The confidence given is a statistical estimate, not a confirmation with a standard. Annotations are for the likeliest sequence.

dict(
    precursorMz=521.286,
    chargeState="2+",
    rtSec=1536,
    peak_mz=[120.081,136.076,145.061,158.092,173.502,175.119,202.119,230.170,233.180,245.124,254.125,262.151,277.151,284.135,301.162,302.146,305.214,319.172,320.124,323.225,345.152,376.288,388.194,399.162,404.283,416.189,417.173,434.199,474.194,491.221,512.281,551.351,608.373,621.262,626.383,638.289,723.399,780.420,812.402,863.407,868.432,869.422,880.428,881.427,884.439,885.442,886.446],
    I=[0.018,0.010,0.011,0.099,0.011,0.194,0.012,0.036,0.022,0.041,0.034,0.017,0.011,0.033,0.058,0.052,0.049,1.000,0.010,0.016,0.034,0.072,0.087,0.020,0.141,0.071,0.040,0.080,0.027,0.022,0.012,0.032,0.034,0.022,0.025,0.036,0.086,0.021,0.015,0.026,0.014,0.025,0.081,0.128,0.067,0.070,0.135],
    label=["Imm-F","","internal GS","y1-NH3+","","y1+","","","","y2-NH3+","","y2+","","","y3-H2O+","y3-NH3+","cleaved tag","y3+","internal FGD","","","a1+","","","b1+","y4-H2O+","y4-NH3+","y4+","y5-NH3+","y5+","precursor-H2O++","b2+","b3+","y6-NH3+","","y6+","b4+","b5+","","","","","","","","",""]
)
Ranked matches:
- (tmtpro)-VFGDGSR (prob. 0.99)
Calculated mass: 1040.5575 Da; Explained intensity: 71%; Bond coverage: 6 of 6; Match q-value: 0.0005; Protein match: Alpha-internexin (Ina, P23565); Position in protein: 18-24; Neutral mass: 1040.557 Da

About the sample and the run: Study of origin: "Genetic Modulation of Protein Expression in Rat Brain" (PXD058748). Species sampled: Rattus norvegicus. Experimental condition: material: whole brain. The peptides result from digestion with trypsin. Instrument and fragmentation method: Orbitrap Fusion, HCD.